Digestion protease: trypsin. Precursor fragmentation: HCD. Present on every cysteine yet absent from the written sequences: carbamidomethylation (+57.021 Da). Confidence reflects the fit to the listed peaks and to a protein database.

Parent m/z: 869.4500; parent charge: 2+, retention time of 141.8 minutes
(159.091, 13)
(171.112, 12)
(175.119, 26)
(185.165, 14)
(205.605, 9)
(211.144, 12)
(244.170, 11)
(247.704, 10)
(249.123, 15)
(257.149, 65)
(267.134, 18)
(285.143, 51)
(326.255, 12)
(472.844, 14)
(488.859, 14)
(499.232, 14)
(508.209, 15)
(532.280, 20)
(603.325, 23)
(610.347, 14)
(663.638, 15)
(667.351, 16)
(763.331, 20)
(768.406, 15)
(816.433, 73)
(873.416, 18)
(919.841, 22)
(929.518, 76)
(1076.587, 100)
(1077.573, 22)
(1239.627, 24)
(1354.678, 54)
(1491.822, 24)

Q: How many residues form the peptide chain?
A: The peptide is 15 residues long.

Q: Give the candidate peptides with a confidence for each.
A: {"[Acetyl]-ELVDYFLNVATAQGR": 0.90}

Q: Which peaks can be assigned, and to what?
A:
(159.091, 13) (none)
(171.112, 12) (int. VA)
(175.119, 26) (y1)
(185.165, 14) (none)
(205.605, 9) (none)
(211.144, 12) (none)
(244.170, 11) (none)
(247.704, 10) (none)
(249.123, 15) (none)
(257.149, 65) (a2)
(267.134, 18) (b2-18)
(285.143, 51) (b2)
(326.255, 12) (none)
(472.844, 14) (none)
(488.859, 14) (none)
(499.232, 14) (b4)
(508.209, 15) (none)
(532.280, 20) (y5)
(603.325, 23) (y6)
(610.347, 14) (none)
(663.638, 15) (none)
(667.351, 16) (none)
(763.331, 20) (none)
(768.406, 15) (none)
(816.433, 73) (y8)
(873.416, 18) (none)
(919.841, 22) (none)
(929.518, 76) (y9)
(1076.587, 100) (y10)
(1077.573, 22) (none)
(1239.627, 24) (y11)
(1354.678, 54) (y12)
(1491.822, 24) (none)

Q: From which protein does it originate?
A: Lysosomal alpha-mannosidase (MAN2B1, O00754), residues 291 to 305.

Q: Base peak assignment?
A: That peak, m/z 1076.587, is y10: the last 10 residues (FLNVATAQGR), charge 1+.

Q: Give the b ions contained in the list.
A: b2 and b4.

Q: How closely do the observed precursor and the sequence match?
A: By calculation the m/z is 869.4440, which means an error of +7.0 ppm.